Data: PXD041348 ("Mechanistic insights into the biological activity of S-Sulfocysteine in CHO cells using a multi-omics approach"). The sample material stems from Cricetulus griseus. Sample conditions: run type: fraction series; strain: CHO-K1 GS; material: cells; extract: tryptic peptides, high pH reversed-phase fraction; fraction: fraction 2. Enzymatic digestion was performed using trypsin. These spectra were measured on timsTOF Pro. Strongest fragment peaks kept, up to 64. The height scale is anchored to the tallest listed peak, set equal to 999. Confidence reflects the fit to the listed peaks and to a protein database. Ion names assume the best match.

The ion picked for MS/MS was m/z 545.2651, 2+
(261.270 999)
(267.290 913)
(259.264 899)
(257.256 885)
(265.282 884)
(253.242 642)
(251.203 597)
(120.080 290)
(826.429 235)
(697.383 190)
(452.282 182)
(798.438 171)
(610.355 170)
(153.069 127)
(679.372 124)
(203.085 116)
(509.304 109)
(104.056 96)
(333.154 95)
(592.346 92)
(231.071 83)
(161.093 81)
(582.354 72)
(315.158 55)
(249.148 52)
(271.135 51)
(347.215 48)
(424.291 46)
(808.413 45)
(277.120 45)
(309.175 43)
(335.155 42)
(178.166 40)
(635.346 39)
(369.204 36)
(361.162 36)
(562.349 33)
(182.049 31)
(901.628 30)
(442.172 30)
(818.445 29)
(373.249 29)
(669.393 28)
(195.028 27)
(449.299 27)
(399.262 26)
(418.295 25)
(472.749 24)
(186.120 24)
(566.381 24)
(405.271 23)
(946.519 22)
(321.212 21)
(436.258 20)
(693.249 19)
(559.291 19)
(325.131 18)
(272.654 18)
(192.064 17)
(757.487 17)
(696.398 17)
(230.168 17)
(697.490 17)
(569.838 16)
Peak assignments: 120.080 imm. F, 424.291 a1, 452.282 b1, 509.304 b2, 582.354 a3, 592.346 b3-H2O, 610.355 b3, 669.393 a4, 679.372 b4-H2O, 697.383 b4, 808.413 b5-H2O, 826.429 b5
Ranking: {"[TMTpro]-FGTSEMN": "95%"}
Chemical formula: C40[13C]7H73N9[15N]2O16S
Precursor error: +2.2 ppm
Matched intensity: 17%
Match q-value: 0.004
Neutral mass: 1088.516 Da
Termini: one end was not made by the enzyme
Residues whose order the peaks leave open: M6-N7